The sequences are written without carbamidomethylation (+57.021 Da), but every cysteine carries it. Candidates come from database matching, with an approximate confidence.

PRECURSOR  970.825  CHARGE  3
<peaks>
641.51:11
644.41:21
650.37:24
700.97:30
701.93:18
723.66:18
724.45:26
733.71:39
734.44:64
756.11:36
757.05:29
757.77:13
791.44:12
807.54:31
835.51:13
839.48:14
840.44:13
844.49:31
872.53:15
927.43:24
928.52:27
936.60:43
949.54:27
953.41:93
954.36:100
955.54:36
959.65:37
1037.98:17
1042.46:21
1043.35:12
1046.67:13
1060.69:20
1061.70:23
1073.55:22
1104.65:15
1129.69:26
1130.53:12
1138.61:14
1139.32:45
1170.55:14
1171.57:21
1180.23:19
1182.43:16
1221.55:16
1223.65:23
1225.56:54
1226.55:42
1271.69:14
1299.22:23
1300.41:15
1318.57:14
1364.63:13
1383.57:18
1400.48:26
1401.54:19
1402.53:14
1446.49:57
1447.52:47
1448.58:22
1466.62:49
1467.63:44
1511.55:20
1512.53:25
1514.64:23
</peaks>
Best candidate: TLEEGHDFIQEFPGSPAFAALTSIAQK[Label:13C(6)] (low)
Peak identities:
<peaks>
641.51:11 = n/a
644.41:21 = n/a
650.37:24 = n/a
700.97:30 = n/a
701.93:18 = n/a
723.66:18 = n/a
724.45:26 = n/a
733.71:39 = n/a
734.44:64 = n/a
756.11:36 = n/a
757.05:29 = n/a
757.77:13 = n/a
791.44:12 = n/a
807.54:31 = n/a
835.51:13 = b15-H2O^2
839.48:14 = n/a
840.44:13 = n/a
844.49:31 = b15^2
872.53:15 = n/a
927.43:24 = n/a
928.52:27 = b17^2
936.60:43 = n/a
949.54:27 = n/a
953.41:93 = n/a
954.36:100 = n/a
955.54:36 = n/a
959.65:37 = n/a
1037.98:17 = b19^2
1042.46:21 = b9
1043.35:12 = b9 isotope
1046.67:13 = n/a
1060.69:20 = n/a
1061.70:23 = n/a
1073.55:22 = n/a
1104.65:15 = n/a
1129.69:26 = b21^2
1130.53:12 = n/a
1138.61:14 = n/a
1139.32:45 = n/a
1170.55:14 = b10
1171.57:21 = n/a
1180.23:19 = b22^2
1182.43:16 = n/a
1221.55:16 = n/a
1223.65:23 = y12 or b23^2
1225.56:54 = n/a
1226.55:42 = n/a
1271.69:14 = n/a
1299.22:23 = n/a
1300.41:15 = n/a
1318.57:14 = n/a
1364.63:13 = n/a
1383.57:18 = n/a
1400.48:26 = n/a
1401.54:19 = n/a
1402.53:14 = n/a
1446.49:57 = b12
1447.52:47 = b12 isotope
1448.58:22 = n/a
1466.62:49 = n/a
1467.63:44 = n/a
1511.55:20 = n/a
1512.53:25 = n/a
1514.64:23 = n/a
</peaks>

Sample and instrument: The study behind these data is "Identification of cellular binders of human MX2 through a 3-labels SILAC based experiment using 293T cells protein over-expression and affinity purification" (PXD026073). Taxonomy: Homo sapiens. The protease used was trypsin. The spectra were recorded on LTQ Orbitrap Velos. Expect fragment mass errors of up to 0.5 m/z.